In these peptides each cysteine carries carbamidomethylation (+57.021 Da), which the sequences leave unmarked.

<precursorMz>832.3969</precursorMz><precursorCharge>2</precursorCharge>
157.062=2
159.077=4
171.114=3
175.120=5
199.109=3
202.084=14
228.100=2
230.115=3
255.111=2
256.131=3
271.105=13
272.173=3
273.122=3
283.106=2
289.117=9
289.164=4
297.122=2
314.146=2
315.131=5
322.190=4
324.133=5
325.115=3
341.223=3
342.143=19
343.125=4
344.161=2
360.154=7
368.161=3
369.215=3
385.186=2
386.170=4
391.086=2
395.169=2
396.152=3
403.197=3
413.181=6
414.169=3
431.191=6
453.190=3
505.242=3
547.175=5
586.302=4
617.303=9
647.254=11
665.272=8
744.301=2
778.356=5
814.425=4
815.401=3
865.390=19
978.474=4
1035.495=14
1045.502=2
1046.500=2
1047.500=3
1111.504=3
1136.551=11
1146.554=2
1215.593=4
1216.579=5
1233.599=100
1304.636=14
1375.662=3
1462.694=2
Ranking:
#1 SNSAAPTGLSICSENR - confident, 99%
Modifications: only the fixed ones; Molecular formula: C65H110N22O27S; Error: +9.7 ppm; Matched intensity: 77%; Bonds covered: 13 of 15; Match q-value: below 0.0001; Precursor neutral mass: 1662.779 Da; Residues whose order the peaks leave open: S1-N2, S13-E14
Fragment annotation:
157.062=2 unknown
159.077=4 internal SA
171.114=3 internal GL
175.120=5 y1
199.109=3 internal PT
202.084=14 b2
228.100=2 unknown
230.115=3 internal SAA
255.111=2 internal NSA-H2O
256.131=3 internal PTG
271.105=13 b3-H2O
272.173=3 unknown
273.122=3 internal NSA
283.106=2 unknown
289.117=9 b3
289.164=4 y2
297.122=2 unknown
314.146=2 unknown
315.131=5 unknown
322.190=4 unknown
324.133=5 unknown
325.115=3 unknown
341.223=3 unknown
342.143=19 b4-H2O
343.125=4 b4-NH3
344.161=2 internal NSAA
360.154=7 b4
368.161=3 unknown
369.215=3 internal PTGL
385.186=2 unknown
386.170=4 unknown
391.086=2 unknown
395.169=2 unknown
396.152=3 unknown
403.197=3 a5
413.181=6 b5-H2O
414.169=3 b5-NH3
431.191=6 b5
453.190=3 unknown
505.242=3 y4
547.175=5 unknown
586.302=4 unknown
617.303=9 y11 2+
647.254=11 unknown
665.272=8 y5
744.301=2 unknown
778.356=5 y6
814.425=4 unknown
815.401=3 unknown
865.390=19 y7
978.474=4 y8
1035.495=14 y9
1045.502=2 unknown
1046.500=2 unknown
1047.500=3 unknown
1111.504=3 unknown
1136.551=11 y10
1146.554=2 unknown
1215.593=4 y11-H2O
1216.579=5 y11-NH3
1233.599=100 y11
1304.636=14 y12
1375.662=3 y13
1462.694=2 y14

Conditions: The material is from Bombyx mori. The sample: material: whole animal; time: egg, freshly laid (white); stage: egg. Proteolytic enzyme: trypsin. The spectra come from Orbitrap Exploris 480, and fragmentation was by HCD.